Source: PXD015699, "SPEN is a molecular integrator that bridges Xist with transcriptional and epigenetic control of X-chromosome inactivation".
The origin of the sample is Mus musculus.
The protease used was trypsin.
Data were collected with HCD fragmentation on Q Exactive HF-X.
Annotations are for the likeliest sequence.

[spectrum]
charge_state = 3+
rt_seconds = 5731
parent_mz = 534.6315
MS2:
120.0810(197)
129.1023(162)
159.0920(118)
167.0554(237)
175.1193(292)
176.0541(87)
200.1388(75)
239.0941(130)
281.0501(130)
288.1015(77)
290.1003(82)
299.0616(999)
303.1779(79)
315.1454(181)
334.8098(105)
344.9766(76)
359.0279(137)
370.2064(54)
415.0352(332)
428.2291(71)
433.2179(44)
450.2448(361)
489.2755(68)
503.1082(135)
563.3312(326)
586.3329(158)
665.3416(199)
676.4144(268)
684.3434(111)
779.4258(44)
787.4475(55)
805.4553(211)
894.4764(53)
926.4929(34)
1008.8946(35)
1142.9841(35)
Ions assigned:
450.2448 → y3
563.3312 → y4
175.1193 → y1
676.4144 → y5
805.4553 → y6
120.0810 → immonium F
315.1454 → b2
159.0920 → immonium W
684.3434 → b5
303.1779 → y2
428.2291 → b3
787.4475 → y6-H2O
370.2064 → QLQ internal
779.4258 → b6-H2O
433.2179 → y3-NH3
Proposed peptide: WQLQQLELLFQR [high, 99%]
Mods: none
Calculated mass: 1600.8726 Da
Precursor mass error: +0.1 ppm
Matched intensity: 42%
Bonds covered: 9 of 11
Protein match: Reproductive homeobox 1 (Rhox1, B1APN4)